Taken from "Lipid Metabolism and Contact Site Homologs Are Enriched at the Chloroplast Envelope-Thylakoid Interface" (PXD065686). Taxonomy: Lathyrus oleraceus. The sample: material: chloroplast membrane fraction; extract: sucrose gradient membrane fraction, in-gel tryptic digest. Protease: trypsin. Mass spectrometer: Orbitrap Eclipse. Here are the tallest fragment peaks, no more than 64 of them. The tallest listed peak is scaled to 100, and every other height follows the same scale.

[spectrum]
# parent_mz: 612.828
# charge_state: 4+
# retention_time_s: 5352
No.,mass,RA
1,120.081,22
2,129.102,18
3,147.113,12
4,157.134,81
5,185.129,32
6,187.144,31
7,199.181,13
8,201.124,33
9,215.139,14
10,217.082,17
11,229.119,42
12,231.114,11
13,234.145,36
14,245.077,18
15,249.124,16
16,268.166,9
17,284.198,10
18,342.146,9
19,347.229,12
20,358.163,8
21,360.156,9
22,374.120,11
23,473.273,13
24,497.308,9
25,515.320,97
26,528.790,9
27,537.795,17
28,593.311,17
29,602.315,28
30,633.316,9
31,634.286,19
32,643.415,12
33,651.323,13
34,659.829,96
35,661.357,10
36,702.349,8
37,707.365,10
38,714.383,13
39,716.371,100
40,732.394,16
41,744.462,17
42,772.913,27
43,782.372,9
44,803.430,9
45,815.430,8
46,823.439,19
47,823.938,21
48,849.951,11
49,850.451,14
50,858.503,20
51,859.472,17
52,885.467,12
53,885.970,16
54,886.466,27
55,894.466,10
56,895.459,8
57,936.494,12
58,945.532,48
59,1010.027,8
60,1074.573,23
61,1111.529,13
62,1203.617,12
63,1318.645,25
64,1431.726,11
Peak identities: {"immonium F": 120.081, "y1-H2O": 129.102, "y1": 147.113, "a2": 157.134, "b2": 185.129, "TL-CO internal": 187.144, "y4-NH3²⁺": 201.124, "TL internal": 215.139, "ES internal": 217.082, "VE internal": 229.119, "FT-H2O internal": 231.114, "y2": 234.145, "DE internal": 245.077, "FT internal": 249.124, "b3": 284.198, "y3": 347.229, "LDE internal": 358.163, "DEE internal": 374.120, "y9²⁺": 473.273, "y5-H2O": 497.308, "y5": 515.320, "y10-H2O²⁺": 528.790, "y10²⁺": 537.795, "y11-H2O²⁺": 593.311, "y11²⁺": 602.315, "y6": 643.415, "y12²⁺": 659.829, "b6": 661.357, "y13-H2O²⁺": 707.365, "b7-H2O": 714.383, "y13²⁺": 716.371, "b7": 732.394, "y7": 744.462, "y14²⁺": 772.913, "b8": 803.430, "y15²⁺": 823.439, "y15²⁺+i": 823.938, "y16-H2O²⁺": 849.951, "y16-H2O²⁺+i": 850.451, "y8": 858.503, "y17-H2O²⁺": 885.467, "y17-H2O²⁺+i": 885.970, "b9-H2O": 886.466, "y17²⁺": 894.466, "y9": 945.532, "y19-NH3²⁺": 1010.027, "y10": 1074.573, "y11": 1203.617, "y12": 1318.645, "y13": 1431.726}
Candidate: ALVEFTAATLLDEESNTKPALSK
How sure: firm, 99%
Modifications: none
Calculated mass: 2447.2795 Da
Share of listed intensity explained: 89%
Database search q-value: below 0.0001
Protein's organism: Pisum sativum
Measured neutral mass: 2447.283 Da
Stretches of unproven order: A1-L2, E4-T6, P19-A20